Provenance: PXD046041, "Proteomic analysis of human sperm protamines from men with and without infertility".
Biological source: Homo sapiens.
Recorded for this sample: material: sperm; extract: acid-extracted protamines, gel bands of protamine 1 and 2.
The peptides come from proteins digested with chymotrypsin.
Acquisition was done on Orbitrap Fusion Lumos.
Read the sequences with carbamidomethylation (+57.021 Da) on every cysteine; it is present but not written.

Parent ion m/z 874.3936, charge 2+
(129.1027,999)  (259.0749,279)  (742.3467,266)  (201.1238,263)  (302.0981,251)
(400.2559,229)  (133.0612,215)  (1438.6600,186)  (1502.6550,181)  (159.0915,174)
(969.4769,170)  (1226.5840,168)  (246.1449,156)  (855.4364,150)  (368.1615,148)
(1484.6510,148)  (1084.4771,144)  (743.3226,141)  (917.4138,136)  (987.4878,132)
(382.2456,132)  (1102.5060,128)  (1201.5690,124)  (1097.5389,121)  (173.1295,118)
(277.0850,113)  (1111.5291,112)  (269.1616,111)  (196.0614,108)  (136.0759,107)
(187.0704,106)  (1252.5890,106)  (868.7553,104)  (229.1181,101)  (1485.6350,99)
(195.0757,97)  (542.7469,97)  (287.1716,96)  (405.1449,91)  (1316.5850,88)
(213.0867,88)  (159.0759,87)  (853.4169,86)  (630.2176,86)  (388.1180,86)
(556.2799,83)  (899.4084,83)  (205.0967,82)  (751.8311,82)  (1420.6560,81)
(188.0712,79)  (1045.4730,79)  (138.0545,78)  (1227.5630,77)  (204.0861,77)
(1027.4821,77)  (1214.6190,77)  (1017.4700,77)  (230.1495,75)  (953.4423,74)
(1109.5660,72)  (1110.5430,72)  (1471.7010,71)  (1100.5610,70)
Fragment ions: 133.06 y1 +N, 246.14 y2 +I, 987.49 y9, 1100.56 y10 +L, 1214.62 y11 +N, 1471.70 y13 +EQ, 277.09 b2 +EM(ox), 917.41 b7, 1045.47 b8 +Q, 1102.51 b9 +G, 1201.57 b10 +V, 1316.59 b11 +D, 1502.66 b13 +AD, 751.83 b13++, 229.12 y2-NH3, 969.48 y9-H2O, 213.09 b2-CH4SO, 259.07 b2-H2O, 388.12 b3-H2O, 630.22 b5-H2O, 853.42 b7-CH4SO, 899.41 b7-H2O, 1084.48 b9-H2O, 542.75 b9-H2O++, 1252.59 b11-CH4SO, 1438.66 b13-CH4SO, 1484.65 b13-H2O, 1485.64 b13-NH3, 743.32 b13-NH3++, 302.10 int. DAD, 405.14 int. M(ox)EQ
Top candidate: EM(ox)EQNLRQGVDADIN
Confidence in the match: 90%
Modified residues: oxidation on M2
Matched intensity: 45%
From protein: Keratin, type I cytoskeletal 9 (KRT9, P35527)
Residues: 244-258